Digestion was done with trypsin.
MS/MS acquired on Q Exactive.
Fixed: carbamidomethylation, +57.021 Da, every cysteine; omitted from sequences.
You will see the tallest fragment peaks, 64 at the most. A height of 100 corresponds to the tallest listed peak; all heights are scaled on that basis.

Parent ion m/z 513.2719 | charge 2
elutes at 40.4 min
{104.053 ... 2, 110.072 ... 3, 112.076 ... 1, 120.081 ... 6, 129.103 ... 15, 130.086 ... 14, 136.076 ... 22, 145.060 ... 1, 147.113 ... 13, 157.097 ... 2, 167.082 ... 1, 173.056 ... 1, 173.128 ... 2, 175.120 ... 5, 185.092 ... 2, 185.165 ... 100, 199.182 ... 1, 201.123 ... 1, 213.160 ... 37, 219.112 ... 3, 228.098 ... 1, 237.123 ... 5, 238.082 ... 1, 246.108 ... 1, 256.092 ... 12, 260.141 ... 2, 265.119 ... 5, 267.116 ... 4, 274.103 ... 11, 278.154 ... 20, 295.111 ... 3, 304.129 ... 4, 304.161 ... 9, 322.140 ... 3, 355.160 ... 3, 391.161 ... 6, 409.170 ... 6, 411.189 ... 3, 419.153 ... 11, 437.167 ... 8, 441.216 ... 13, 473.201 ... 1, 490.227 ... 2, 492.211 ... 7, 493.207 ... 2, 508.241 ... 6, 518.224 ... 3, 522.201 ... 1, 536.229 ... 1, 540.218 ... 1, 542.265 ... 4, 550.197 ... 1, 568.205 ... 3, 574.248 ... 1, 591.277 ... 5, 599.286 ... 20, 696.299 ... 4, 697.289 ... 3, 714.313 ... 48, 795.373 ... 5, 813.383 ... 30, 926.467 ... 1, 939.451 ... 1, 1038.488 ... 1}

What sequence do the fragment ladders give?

The precursor sits at m/z 513.2719 with charge 2+, so the neutral mass is 1024.529 Da.

Take water plus a proton (19.018) as the start and read the y series from the C-terminus:
y1 147.113: +128.095 = K
y2 278.154: +131.041 = M
y3 441.216: +163.062 = Y
y4 542.265: +101.049 = T
y5 599.286: +57.021 = G
y6 714.313: +115.027 = possibly D
y7 813.383: +99.070 = V
y8 926.467: +113.084 = L/I
From the last y ion up to MH+: 99.07 = V

These steps get as far as VLV{115.027}GTYMK, leaving the gaps open. Read L as L or I.

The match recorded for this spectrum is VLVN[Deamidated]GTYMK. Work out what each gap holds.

115.027 = N[Deamidated] (calculated 115.027)
Total: 1024.526 Da calculated, 1024.529 Da from the precursor.

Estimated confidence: very strong, 99%
Annotation:
104.053	imm(M)
129.103	y1-H2O
130.086	y1-NH3
136.076	imm(Y)
145.060	N[Deamidated]G-CO internal
147.113	y1
173.056	N[Deamidated]G internal
185.165	a2
213.160	b2
237.123	TY-CO internal
256.092	N[Deamidated]GT-H2O internal
260.141	y2-H2O
265.119	TY internal
267.116	YM-CO internal
274.103	N[Deamidated]GT internal
278.154	y2
295.111	YM internal
304.129	GTY-H2O internal
322.140	GTY internal
437.167	N[Deamidated]GTY internal
441.216	y3
542.265	y4
599.286	y5
696.299	y6-H2O
697.289	y6-NH3
714.313	y6
795.373	y7-H2O
813.383	y7
926.467	y8